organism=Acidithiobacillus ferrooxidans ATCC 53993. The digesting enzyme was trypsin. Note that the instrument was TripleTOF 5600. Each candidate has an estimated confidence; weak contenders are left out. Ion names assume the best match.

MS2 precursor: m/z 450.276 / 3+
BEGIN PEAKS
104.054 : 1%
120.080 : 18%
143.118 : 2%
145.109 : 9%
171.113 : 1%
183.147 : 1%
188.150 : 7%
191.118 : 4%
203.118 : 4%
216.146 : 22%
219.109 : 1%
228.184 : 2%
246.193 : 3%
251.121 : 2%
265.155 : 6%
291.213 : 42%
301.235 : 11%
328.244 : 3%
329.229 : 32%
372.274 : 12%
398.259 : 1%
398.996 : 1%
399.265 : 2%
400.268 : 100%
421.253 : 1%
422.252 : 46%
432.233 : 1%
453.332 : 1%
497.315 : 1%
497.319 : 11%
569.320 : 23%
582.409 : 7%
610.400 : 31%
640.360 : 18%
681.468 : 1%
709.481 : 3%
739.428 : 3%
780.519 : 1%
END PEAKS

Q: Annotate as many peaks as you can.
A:
imm(M) 104.05
imm(F) 120.08
internal-VA-CO 143.12
tag ion 145.11
internal-VA 171.11
a1 188.15
y2-NH3^2 203.12
b1 216.15
y1 291.21
a2 301.24
b2 329.23
a3 372.27
b3 400.27
y2 422.25
b4 497.32
y3 569.32
a5 582.41
b5 610.40
y4 640.36
b6 709.48
y5 739.43
b7 780.52

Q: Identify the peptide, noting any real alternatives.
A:
- (itraq4)-ALAPIVAFMK(itraq4) | 99%

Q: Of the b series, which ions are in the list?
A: b1, b2, b3, b4, b5, b6 and b7.

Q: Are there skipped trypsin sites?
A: None present.

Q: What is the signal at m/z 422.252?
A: m/z 422.252 = y2; the last 2 residues (MK), charge 1+.